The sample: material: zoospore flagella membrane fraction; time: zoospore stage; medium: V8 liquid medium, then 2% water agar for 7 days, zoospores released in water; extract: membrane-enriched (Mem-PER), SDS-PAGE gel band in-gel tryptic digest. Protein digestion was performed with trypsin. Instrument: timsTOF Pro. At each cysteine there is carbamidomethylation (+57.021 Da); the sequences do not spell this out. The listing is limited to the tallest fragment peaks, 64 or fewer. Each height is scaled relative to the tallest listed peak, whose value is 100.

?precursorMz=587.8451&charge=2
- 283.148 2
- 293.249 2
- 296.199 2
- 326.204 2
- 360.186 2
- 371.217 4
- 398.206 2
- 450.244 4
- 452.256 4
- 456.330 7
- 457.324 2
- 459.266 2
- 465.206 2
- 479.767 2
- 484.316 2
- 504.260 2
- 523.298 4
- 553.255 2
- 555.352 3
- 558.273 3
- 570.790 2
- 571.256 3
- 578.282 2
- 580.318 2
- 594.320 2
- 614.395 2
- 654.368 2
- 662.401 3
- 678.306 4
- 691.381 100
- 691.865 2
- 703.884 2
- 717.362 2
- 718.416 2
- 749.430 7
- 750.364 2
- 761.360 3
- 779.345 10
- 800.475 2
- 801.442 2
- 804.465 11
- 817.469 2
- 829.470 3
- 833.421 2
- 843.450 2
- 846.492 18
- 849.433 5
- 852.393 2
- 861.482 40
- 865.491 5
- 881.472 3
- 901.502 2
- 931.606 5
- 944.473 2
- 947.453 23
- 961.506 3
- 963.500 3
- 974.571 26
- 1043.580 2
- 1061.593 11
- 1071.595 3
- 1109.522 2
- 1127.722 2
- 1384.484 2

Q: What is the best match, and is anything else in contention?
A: LSLGLPAAASFK (very strong, 99%)

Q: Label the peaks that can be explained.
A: 296.20 -> b3-H2O, 398.21 -> PAAAS internal, 452.26 -> y4, 484.32 -> b5, 594.32 -> y6, 691.38 -> y7, 804.47 -> y8, 861.48 -> y9, 974.57 -> y10, 1043.58 -> y11-H2O, 1061.59 -> y11

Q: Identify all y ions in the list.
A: y4, y6, y7, y8, y9, y10 and y11.

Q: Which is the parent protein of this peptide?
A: MGS-like domain-containing protein (AM587_10007764, A0A0W8CYI6), residues 280 to 291 (shared; other genes: 2).